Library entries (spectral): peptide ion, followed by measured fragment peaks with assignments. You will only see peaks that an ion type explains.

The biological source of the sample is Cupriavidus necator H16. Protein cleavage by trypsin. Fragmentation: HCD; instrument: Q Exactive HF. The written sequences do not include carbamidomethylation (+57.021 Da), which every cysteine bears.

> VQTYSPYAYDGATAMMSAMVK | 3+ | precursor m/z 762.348
(173.092 | 16) "int. AT"
(207.113 | 18) "int. YA-CO"
(211.108 | 28) "b2-NH3"
(212.103 | 17) "int. QT-H2O"
(228.134 | 78) "b2"
(230.114 | 13) "int. QT"
(233.128 | 23) "int. PY-CO"
(235.108 | 13) "int. YA"
(244.093 | 10) "int. DGA"
(246.181 | 29) "y2"
(261.124 | 24) "int. PY"
(279.097 | 28) "int. YD"
(290.117 | 12) "int. MSA"
(311.171 | 18) "b3-H2O"
(329.182 | 28) "b3"
(332.161 | 28) "int. PYA"
(336.119 | 29) "int. YDG"
(345.140 | 21) "int. DGAT"
(348.155 | 13) "int. YSP"
(350.135 | 11) "int. AYD"
(377.221 | 24) "y3"
(407.156 | 10) "int. AYDG"
(419.192 | 14) "int. SPYA"
(421.157 | 11) "int. AMMS"
(448.258 | 25) "y4"
(474.234 | 11) "b4-H2O"
(535.291 | 50) "y5"
(561.269 | 24) "b5-H2O"
(579.278 | 24) "b5"
(610.251 | 31) "int. PYAYD"
(666.333 | 62) "y6"
(676.332 | 17) "b6"
(797.372 | 100) "y7"
(839.393 | 20) "b7"
(868.408 | 86) "y8"
(892.420 | 27) "b8-H2O"
(910.430 | 34) "b8"
(969.456 | 87) "y9"
(1079.504 | 16) "y11-H2O"
(1097.514 | 53) "y11"
(1194.528 | 16) "y12-H2O"
(1212.542 | 45) "y12"
(1357.593 | 16) "y13-H2O"
(1375.609 | 17) "y13"
Probability: 99%

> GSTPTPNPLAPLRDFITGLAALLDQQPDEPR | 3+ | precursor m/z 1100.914
(228.098 | 11) "b3-H2O"
(272.172 | 72) "y2"
(341.145 | 14) "int. QPD"
(401.214 | 22) "y3"
(613.296 | 91) "y5"
(741.351 | 27) "y6"
(852.384 | 12) "y7-NH3"
(869.411 | 47) "y7"
(984.438 | 90) "y8"
(1046.071 | 12) "b21^2"
(1097.522 | 100) "y9"
(1183.133 | 15) "y21^2"
(1183.634 | 28) "y21^2 iso1"
(1210.609 | 55) "y10"
(1218.649 | 13) "y22^2"
(1281.644 | 57) "y11"
(1323.720 | 29) "y24^2"
(1352.682 | 39) "y12"
(1429.265 | 59) "y26^2"
(1522.785 | 12) "y14"
(1528.322 | 12) "y28^2"
(1528.822 | 25) "y28^2 iso1"
(1623.829 | 16) "y15"
Probability: 99%

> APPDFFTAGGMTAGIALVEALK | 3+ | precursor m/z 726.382
(169.097 | 21) "b2"
(171.113 | 7) "int. GI"
(173.092 | 7) "int. TA"
(185.129 | 7) "int. IA"
(201.087 | 7) "int. EA"
(213.087 | 6) "int. PD"
(230.113 | 11) "int. TAG"
(242.150 | 8) "int. AGI"
(260.197 | 9) "y2"
(300.155 | 12) "int. VEA"
(310.140 | 8) "int. PPD"
(314.171 | 13) "int. EAL"
(331.234 | 16) "y3"
(413.239 | 12) "int. ALVE"
(460.277 | 26) "y4"
(528.246 | 11) "b5"
(559.345 | 34) "y5"
(604.276 | 10) "int. PPDFF"
(657.310 | 16) "b6-H2O"
(672.430 | 46) "y6"
(675.314 | 18) "b6"
(743.466 | 100) "y7"
(758.356 | 10) "b7-H2O"
(776.362 | 19) "b7"
(847.399 | 13) "b8"
(856.551 | 21) "y8"
(904.420 | 9) "b9"
(913.572 | 86) "y9"
(943.424 | 7) "b10-H2O"
(984.609 | 34) "y10"
(1085.657 | 18) "y11"
(1092.482 | 23) "b11"
(1175.520 | 18) "b12-H2O"
(1193.528 | 8) "b12"
(1303.578 | 7) "b14-H2O"
(1321.590 | 31) "b14"
Probability: 98%

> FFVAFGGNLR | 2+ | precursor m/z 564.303
(86.097 | 46) "Imm-L/I"
(120.081 | 100) "Imm-F"
(143.118 | 16) "int. VA-CO"
(171.113 | 10) "int. VA"
(175.119 | 11) "y1"
(191.118 | 2) "int. AF-CO"
(219.113 | 3) "int. AF"
(219.149 | 5) "int. FV-CO"
(247.144 | 5) "int. FV"
(267.149 | 96) "a2"
(288.203 | 2) "y2"
(295.144 | 78) "b2"
(318.181 | 6) "int. FVA"
(332.182 | 4) "y6^2"
(394.213 | 16) "b3"
(437.255 | 2) "a4"
(459.266 | 5) "y4"
(465.249 | 3) "b4"
(499.263 | 2) "y5-NH3"
(516.289 | 39) "y5"
(646.332 | 2) "y6-NH3"
(663.357 | 52) "y6"
(734.394 | 75) "y7"
(833.463 | 65) "y8"
(980.533 | 4) "y9"
Probability: 99%

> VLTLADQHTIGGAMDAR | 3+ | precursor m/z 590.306
(143.118 | 14) "int. IG-CO"
(171.113 | 25) "int. IG"
(175.119 | 23) "y1"
(185.129 | 9) "int. LA"
(185.165 | 100) "a2"
(187.144 | 34) "int. LT-CO"
(197.129 | 10) "int. LT-H2O"
(213.160 | 44) "b2"
(215.139 | 39) "int. LT"
(246.156 | 80) "y2"
(296.197 | 11) "b3-H2O"
(314.207 | 14) "b3"
(505.746 | 9) "y10-H2O^2"
(514.750 | 11) "y10^2"
(569.775 | 9) "y11-H2O^2"
(570.271 | 10) "y11-NH3^2"
(620.282 | 11) "y6"
(636.293 | 11) "y12^2"
(662.807 | 9) "y13-H2O^2"
(671.812 | 29) "y13^2"
(677.303 | 59) "y7"
(728.354 | 21) "y14^2"
(769.872 | 14) "y15-H2O^2"
(778.878 | 58) "y15^2"
(790.387 | 32) "y8"
(835.421 | 10) "y16^2"
(891.436 | 41) "y9"
(1028.495 | 22) "y10"
Probability: 99%